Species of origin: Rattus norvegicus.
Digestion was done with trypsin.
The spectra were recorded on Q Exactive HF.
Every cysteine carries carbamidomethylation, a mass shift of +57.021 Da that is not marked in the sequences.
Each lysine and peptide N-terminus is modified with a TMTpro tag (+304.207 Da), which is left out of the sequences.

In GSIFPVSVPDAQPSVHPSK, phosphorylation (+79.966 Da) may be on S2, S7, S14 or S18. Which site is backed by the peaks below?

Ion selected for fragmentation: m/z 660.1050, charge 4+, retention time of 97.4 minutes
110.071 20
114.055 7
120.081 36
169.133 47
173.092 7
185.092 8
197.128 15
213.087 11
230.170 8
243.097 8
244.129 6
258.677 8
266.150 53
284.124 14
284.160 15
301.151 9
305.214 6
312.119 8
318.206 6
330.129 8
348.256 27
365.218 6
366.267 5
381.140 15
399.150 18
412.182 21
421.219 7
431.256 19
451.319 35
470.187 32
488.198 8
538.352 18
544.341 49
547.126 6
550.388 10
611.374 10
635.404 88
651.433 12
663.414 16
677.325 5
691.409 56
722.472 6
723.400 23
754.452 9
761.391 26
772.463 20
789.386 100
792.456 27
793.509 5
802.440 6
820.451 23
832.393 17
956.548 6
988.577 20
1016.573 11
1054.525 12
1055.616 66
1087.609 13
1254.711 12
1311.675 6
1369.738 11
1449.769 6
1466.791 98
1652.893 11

ion(s): b4+ at 789.386 and y13+ at 1652.893 | fits: S2 | does not fit: S7. Evidence: b4+ at 789.386, y7+ at 1055.616 and y11+ at 1466.791. Fits S2. Does not fit S14. Supporting ion data: y3+ at 635.404, b4+ at 789.386 and y11+ at 1466.791. Fit: S2, not S18. Modified at S2: GS[Phospho]IFPVSVPDAQPSVHPSK.

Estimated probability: 99%
Interpreted peaks: {"imm(H)": 110.071, "imm(F)": 120.081, "int(PV-CO)": 169.133, "int(PS)": 185.092, "int(PV)": 197.128, "int(PD)": 213.087, "int(PVS-H2O)": 266.150, "int(PDA)": 284.124, "int(PVS)": 284.160, "tag ion": 305.214, "y3++": 318.206, "int(PDAQ)": 412.182, "int(PSVH)": 421.219, "b2-H3PO4+": 431.256, "y1+": 451.319, "y2+": 538.352, "b3-H3PO4+": 544.341, "y3+": 635.404, "b4-H3PO4+": 691.409, "y4-H2O+": 754.452, "a4+": 761.391, "y4+": 772.463, "b4+": 789.386, "b7-H2O+": 1054.525, "y7+": 1055.616, "y9+": 1254.711, "y10+": 1369.738, "y11-NH3+": 1449.769, "y11+": 1466.791, "y13+": 1652.893}